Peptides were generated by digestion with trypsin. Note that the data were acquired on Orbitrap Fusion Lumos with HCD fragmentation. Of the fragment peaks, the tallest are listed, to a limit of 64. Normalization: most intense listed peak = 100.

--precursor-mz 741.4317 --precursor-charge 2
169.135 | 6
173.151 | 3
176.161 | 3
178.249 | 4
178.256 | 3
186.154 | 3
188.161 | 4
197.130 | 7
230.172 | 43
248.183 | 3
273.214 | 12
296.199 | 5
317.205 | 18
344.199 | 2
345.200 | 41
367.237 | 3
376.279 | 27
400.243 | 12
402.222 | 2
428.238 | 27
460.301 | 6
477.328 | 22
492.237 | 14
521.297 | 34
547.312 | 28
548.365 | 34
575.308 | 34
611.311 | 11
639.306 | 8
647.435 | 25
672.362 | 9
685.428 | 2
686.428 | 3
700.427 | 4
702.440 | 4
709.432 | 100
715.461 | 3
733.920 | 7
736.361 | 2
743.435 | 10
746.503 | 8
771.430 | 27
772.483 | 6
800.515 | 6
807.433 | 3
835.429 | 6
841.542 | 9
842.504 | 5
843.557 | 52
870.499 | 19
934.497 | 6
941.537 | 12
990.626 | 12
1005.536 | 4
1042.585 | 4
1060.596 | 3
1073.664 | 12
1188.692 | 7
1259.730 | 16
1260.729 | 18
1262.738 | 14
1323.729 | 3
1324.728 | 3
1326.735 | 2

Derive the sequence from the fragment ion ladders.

Since the precursor at m/z 741.4317 has charge 2+, its neutral mass is 1480.849 Da.

Stepping through the y ions from the C-terminus, beginning from water plus a proton (19.018):
y1 376.279: +357.261 = K(+229.16)
y2 477.328: +101.049 = T
y3 548.365: +71.037 = A
y4 647.435: +99.070 = V
y5 746.503: +99.068 = V
y6 843.557: +97.054 = P
y7 990.626: +147.069 = F
Final y -> MH+: 491.23 = a gap, perhaps D + M(+15.99), or M + M, after taking off the terminal +229.16

Starting from a proton (1.007), the b series reads from the N-terminus:
b1 345.200: +344.193 = D with the terminal +229.16
b2 492.237: +147.037 = M(+15.99)
b3 639.306: +147.069 = F
b4 736.361: +97.055 = P
b5 835.429: +99.068 = V
b6 934.497: +99.068 = V
b7 1005.536: +71.039 = A
Last b ion to whole peptide (MH+, less water): 458.31 = a gap, perhaps K(+229.16) + T

(tmt)-DM(ox)FPVVATK(tmt), calculated mass 1480.837 Da, is the peptide that was matched.

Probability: 0.99
Explained peaks:
230.172	intact tag
296.199	int. PVV
317.205	a(1)+
344.199	int. FPV
345.200	b(1)+
367.237	int. PVVA
376.279	y(1)+
428.238	b(2)-CH4SO+
460.301	y(2)-NH3+
477.328	y(2)+
492.237	b(2)+
548.365	y(3)+
575.308	b(3)-CH4SO+
611.311	a(3)+
639.306	b(3)+
647.435	y(4)+
672.362	b(4)-CH4SO+
709.432	parent-CH4SO++
736.361	b(4)+
746.503	y(5)+
771.430	b(5)-CH4SO+
807.433	a(5)+
835.429	b(5)+
843.557	y(6)+
870.499	b(6)-CH4SO+
934.497	b(6)+
941.537	b(7)-CH4SO+
990.626	y(7)+
1005.536	b(7)+
1042.585	b(8)-CH4SO+
1073.664	y(8)-CH4SO+